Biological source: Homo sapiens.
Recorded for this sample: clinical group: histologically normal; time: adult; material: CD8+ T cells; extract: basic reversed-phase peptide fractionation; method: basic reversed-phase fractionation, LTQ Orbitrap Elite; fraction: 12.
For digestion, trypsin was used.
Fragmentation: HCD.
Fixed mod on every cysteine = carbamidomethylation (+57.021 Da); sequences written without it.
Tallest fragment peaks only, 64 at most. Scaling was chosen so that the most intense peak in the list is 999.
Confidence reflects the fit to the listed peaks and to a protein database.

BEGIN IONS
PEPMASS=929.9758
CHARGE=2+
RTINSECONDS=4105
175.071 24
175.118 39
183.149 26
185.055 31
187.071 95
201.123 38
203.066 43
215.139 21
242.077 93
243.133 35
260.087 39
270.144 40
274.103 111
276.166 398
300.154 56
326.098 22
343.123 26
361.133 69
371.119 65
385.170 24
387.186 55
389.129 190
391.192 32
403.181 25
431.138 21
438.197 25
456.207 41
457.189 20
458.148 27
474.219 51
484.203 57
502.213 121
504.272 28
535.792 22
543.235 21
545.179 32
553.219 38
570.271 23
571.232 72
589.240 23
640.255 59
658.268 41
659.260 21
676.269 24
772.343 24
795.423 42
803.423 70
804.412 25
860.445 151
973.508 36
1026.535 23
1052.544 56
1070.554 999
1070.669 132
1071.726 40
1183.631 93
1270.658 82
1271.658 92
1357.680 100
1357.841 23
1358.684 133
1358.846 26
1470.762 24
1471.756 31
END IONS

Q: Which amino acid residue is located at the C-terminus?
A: Arginine (R).

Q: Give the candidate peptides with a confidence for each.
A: {"DSGELSSLPLGPTTLDTR": "very strong, 99%"}

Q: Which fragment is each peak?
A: 175.118 is y1, 276.166 is y2, 391.192 is y3, 504.272 is y4, 803.423 is y7, 860.445 is y8, 535.792 is y10(2+), 203.066 is b2, 260.087 is b3, 389.129 is b4, 502.213 is b5, 589.240 is b6, 185.055 is b2-18, 242.077 is b3-18, 371.119 is b4-18, 484.203 is b5-18, 571.232 is b6-18, 658.268 is b7-18, 175.071 is a2, 361.133 is a4, 474.219 is a5, 274.103 is int(SGE), 300.154 is int(GEL), 387.186 is int(SGEL)

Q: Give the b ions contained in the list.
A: b2, b3, b4, b5 and b6.